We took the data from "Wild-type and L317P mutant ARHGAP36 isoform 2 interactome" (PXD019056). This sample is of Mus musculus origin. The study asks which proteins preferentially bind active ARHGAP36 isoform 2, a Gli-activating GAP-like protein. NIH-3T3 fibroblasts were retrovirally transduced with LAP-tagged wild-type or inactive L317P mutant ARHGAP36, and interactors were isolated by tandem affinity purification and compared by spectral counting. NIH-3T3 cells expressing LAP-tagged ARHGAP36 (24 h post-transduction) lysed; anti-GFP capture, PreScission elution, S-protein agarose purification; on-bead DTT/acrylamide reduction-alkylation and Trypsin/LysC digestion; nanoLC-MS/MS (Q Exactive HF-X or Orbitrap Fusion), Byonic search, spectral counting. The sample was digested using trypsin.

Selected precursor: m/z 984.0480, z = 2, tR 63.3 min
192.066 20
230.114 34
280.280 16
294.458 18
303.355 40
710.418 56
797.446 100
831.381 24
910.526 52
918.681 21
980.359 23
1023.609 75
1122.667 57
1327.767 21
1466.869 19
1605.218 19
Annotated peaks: 710.418 = y6, 797.446 = y7, 910.526 = y8, 1023.609 = y9, 1122.667 = y10
Best candidate: LLGSMDEVVLLSPVPELR, probability 90%
Modifications: none; Monoisotopic mass: 1966.0809 Da; Precursor error: +0.3 ppm; Cleavages seen: 5 of 17; Protein: Anaphase-promoting complex subunit 1 (Anapc1, P53995); Taxon: Mus musculus; Measured neutral mass: 1966.081 Da; Residues the ladder does not order: L1-V8, P13-R18